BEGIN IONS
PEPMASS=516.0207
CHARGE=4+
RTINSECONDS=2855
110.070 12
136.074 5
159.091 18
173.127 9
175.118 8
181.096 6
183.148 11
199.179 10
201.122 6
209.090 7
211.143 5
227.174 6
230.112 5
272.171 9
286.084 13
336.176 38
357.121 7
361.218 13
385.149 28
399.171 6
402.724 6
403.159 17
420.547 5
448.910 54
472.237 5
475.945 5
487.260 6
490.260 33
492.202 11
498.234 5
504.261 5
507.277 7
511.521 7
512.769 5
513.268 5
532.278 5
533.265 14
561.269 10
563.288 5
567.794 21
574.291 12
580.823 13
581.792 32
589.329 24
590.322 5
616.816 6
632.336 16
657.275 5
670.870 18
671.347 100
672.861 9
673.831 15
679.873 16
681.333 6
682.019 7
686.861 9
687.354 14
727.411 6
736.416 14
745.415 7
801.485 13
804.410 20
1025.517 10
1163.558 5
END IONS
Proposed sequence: QPLQYHLYHPLPSTNPR (0.90)
Calculated monoisotopic mass: 2060.0592 Da
Order not shown by the fragments: Q1-Q4, Y5-L11, T14-N15
Fragment annotation: 671.347 y6 | 336.176 y6++ | 581.792 b9-H2O++ | 687.354 b11-NH3++ | 574.291 y5 | 110.070 imm H | 1025.517 b8-H2O | 272.171 y2 | 686.861 b11-H2O++ | 175.118 y1 | 511.521 prec-H2O++++ | 209.090 b2-NH3 | 487.260 y4 | 1163.558 b9-NH3 | 532.278 y13+++ | 136.074 imm Y
Likely co-fragmented peptide: GC[Nethylmaleimide]IVGSDVR (2+, m/z 515.75): 286.084 b2 | 399.171 b3 | 498.234 b4 | 533.265 y5 | 632.336 y6 | 745.415 y7

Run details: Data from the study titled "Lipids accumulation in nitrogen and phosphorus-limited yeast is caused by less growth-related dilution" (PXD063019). The study's record names Yarrowia lipolytica and Rhodotorula toruloides. Sample details: strain: IFO0880; material: cells; method: label-free data-dependent acquisition, Orbitrap Fusion Lumos. Protein cleavage by trypsin. Tandem mass spectra were obtained by HCD.